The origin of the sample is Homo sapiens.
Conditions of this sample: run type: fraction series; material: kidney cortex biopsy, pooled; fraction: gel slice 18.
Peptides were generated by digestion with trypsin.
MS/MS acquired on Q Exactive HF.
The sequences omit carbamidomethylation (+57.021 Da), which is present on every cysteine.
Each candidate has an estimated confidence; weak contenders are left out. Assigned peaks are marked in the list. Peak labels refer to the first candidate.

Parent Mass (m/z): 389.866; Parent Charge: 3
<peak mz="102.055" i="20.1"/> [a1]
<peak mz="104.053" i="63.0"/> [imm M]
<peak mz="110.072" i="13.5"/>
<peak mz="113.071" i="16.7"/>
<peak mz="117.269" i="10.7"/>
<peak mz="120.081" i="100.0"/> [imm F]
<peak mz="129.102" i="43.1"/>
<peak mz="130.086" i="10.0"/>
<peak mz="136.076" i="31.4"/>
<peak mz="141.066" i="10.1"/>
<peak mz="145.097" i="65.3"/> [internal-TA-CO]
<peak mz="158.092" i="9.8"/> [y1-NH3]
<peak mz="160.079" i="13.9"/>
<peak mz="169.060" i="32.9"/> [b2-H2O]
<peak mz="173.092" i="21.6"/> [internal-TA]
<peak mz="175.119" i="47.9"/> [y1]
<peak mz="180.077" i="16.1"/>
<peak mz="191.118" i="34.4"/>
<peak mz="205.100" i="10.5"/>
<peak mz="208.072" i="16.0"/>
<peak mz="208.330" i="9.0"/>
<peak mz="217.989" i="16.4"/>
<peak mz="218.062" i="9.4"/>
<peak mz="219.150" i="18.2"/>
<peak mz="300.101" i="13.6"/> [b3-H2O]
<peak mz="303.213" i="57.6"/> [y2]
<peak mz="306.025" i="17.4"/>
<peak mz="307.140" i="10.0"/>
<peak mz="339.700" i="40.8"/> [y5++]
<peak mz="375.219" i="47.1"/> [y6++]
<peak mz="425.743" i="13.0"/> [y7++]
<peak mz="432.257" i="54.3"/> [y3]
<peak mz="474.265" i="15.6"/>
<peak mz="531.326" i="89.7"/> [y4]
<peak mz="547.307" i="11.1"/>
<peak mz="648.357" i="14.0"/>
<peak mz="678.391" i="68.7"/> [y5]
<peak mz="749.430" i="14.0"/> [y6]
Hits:
1. EGMTAFVEKR | very high, 99%
PTMs: none
Molecular formula: C50H82N14O16S
Cleavages seen: 7 of 9
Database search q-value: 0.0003
From protein: Enoyl-CoA hydratase, mitochondrial (ECHS1, P30084)
Species: Homo sapiens